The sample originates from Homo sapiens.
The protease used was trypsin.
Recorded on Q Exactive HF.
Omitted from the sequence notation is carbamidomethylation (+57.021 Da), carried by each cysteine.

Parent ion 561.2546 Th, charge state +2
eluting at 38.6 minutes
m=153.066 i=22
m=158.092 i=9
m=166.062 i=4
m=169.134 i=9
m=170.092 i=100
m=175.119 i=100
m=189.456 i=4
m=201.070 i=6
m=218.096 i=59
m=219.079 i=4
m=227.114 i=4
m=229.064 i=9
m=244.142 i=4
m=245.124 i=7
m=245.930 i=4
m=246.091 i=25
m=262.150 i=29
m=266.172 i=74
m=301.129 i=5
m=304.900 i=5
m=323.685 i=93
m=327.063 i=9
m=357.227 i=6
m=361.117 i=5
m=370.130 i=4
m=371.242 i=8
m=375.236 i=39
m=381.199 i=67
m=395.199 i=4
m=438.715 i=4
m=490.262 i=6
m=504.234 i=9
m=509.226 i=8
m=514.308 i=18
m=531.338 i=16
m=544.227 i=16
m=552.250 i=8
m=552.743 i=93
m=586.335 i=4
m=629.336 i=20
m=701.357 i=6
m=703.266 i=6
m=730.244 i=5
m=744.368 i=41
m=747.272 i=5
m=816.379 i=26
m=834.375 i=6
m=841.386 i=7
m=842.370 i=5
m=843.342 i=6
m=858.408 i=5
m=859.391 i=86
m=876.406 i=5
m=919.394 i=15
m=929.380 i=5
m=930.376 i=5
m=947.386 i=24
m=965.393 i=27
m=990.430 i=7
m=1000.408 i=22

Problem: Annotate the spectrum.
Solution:
- y1 +R, 175.119
- y2 +S, 262.150
- y3 +L, 375.236
- y4 +R, 531.338
- y4++, 266.172
- y5++ +D, 323.685
- y6++ +D, 381.199
- y7++ +D, 438.715
- y8++ +M, 504.234
- b2 +NM, 246.091
- b3 +D, 361.117
- b6 +DDR, 747.272
- b8 +LS, 947.386
- y1-NH3, 158.092
- y2-H2O, 244.142
- y2-NH3, 245.124
- y3-H2O, 357.227
- y4-NH3, 514.308
- y5-NH3, 629.336
- y6-NH3, 744.368
- y7-H2O, 858.408
- y7-NH3, 859.391
- y8-NH3, 990.430
- b2-NH3, 229.064
- b6-NH3, 730.244
- b8-H2O, 929.380
- a2, 218.096
- a8, 919.394
- precursor-H2O++, 552.250
- precursor-NH3++, 552.743
- b8-H2O isotope, 930.376

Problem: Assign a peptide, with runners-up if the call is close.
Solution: NMDDDRLSR (99%)

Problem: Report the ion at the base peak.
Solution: The identity of the m/z 175.119 peak is y1: the last residue (R), charge 1+.